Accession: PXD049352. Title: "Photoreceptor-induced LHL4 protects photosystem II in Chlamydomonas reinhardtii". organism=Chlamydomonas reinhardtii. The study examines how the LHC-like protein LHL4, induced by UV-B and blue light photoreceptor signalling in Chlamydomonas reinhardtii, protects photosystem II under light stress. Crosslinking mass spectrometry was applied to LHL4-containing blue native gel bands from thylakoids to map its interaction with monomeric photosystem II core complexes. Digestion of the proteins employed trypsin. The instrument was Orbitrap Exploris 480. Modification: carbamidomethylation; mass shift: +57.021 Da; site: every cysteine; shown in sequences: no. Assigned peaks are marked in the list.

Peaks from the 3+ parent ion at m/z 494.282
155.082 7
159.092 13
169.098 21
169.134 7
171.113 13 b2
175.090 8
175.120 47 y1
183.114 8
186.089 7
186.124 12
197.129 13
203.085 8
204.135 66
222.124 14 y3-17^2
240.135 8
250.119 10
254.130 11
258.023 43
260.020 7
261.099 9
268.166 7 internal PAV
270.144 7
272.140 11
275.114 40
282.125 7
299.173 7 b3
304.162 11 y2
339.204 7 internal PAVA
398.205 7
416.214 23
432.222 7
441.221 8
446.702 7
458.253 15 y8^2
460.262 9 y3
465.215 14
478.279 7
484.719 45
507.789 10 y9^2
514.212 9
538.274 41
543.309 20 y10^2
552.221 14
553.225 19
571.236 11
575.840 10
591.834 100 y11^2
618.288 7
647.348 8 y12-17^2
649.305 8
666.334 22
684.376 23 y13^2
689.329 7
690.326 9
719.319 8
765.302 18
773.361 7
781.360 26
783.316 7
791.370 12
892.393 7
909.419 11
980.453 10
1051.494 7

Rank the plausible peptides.
1. LGQPAVAVVADRER [99%]

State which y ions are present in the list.
y1, y2, y3, y8, y9, y10, y11 and y13.

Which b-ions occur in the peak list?
b2 and b3.